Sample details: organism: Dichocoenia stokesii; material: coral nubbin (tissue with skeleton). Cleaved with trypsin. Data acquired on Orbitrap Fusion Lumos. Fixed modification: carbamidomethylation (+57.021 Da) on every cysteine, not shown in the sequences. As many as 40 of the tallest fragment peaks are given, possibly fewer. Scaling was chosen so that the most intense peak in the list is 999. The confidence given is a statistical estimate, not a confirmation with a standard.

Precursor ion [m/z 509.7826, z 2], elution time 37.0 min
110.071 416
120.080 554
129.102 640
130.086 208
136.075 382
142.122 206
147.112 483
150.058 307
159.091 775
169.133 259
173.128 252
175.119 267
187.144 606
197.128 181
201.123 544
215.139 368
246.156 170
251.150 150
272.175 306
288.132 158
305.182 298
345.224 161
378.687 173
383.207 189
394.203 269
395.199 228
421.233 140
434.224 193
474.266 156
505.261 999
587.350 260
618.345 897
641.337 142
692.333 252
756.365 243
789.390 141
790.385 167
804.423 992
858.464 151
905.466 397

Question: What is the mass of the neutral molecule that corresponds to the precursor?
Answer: By the relation M = (m/z − 1.00728) × 2, M is 1017.551 Da.

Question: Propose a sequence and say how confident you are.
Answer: LTWIAESAK
Confidence in the match: 0.99
Other candidates: none close

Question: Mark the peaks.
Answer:
- 505.261: y5
- 804.423: y7
- 618.345: y6
- 159.091: imm W
- 129.102: y1-H2O
- 187.144: a2
- 201.123: y2-NH3
- 147.112: y1
- 905.466: y8
- 215.139: b2
- 305.182: y3
- 394.203: y7-NH3(2+)
- 130.086: y1-NH3
- 434.224: y4
- 383.207: b3-H2O
- 197.128: b2-H2O
- 288.132: int(TW)